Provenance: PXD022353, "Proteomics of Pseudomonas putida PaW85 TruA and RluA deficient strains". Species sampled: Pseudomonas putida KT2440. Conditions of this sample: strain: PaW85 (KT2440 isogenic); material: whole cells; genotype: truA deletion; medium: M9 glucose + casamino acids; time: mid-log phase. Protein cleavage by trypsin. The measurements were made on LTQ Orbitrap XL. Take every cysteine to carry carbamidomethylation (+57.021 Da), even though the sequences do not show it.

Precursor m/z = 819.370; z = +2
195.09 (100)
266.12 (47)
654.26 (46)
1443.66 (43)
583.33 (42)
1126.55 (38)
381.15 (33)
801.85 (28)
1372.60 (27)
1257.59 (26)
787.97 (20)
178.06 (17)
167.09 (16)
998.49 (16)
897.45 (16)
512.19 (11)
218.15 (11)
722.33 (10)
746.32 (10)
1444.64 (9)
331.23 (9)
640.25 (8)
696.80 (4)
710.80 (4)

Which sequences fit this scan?
GHADMGATGHEQDIAK
Certainty: 0.99

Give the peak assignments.
y2 (218.15), y3 (331.23), y8 (897.45), y9 (998.49), y11 (1126.55), y12 (1257.59), y13 (1372.60), y14 (1443.66), y14++ (722.33), b2 (195.09), b3 (266.12), b4 (381.15), b5 (512.19), b7 (640.25), b13++ (654.26), b14++ (710.80), b15++ (746.32), a2 (167.09)

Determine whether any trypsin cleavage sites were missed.
No missed sites.

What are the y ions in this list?
y2, y3, y8, y9, y11, y12, y13 and y14.

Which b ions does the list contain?
b2, b3, b4, b5, b7, b13, b14 and b15.